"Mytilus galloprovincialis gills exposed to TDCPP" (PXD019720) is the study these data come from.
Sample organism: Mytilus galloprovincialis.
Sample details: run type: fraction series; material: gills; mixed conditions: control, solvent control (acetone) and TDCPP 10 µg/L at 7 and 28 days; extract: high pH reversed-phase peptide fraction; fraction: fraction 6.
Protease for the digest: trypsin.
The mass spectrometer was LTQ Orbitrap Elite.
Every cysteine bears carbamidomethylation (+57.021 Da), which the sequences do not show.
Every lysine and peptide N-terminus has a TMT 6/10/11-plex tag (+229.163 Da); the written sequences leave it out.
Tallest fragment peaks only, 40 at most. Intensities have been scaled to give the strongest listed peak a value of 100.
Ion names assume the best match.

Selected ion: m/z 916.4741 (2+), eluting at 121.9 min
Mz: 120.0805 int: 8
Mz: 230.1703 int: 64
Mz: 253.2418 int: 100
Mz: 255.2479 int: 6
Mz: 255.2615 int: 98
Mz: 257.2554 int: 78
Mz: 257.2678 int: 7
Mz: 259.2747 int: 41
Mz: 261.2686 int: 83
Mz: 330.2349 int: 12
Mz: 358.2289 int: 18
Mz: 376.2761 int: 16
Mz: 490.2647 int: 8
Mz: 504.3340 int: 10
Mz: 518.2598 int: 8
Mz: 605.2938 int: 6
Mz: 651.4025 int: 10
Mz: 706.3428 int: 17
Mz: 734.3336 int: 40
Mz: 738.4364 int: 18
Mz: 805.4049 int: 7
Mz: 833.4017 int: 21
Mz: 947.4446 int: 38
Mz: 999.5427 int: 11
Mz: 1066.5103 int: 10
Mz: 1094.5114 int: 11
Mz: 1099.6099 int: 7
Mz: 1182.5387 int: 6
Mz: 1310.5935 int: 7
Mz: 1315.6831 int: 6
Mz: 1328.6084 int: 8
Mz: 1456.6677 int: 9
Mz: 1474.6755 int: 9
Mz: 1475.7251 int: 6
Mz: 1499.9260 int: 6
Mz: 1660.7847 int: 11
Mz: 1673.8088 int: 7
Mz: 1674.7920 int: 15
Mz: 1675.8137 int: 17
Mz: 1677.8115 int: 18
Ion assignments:
y1: 376.2761
y2: 504.3340
y3: 651.4025
y4: 738.4364
y6: 999.5427
b1: 358.2289
b2: 518.2598
b3: 605.2938
b4: 734.3336
b5: 833.4017
b6: 947.4446
b7: 1094.5114
b9: 1328.6084
b10: 1456.6677
b9-18: 1310.5935
a1: 330.2349
a2: 490.2647
a4: 706.3428
a5: 805.4049
imm(F): 120.0805
intact tag: 230.1703
Ranking:
1. QCSEVNFSFQK [99%]
Mods: only the fixed ones
Elemental formula: C75[13C]8H128N18[15N]2O24S
Calculated monoisotopic mass: 1830.9340 Da
Cleavages seen: 10 of 10
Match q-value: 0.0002
From protein: Tektin (MGAL_10B025588, A0A8B6GPN2)
Residues: 256-266
Measured neutral mass: 1830.934 Da
Order not fixed by the main ion series: none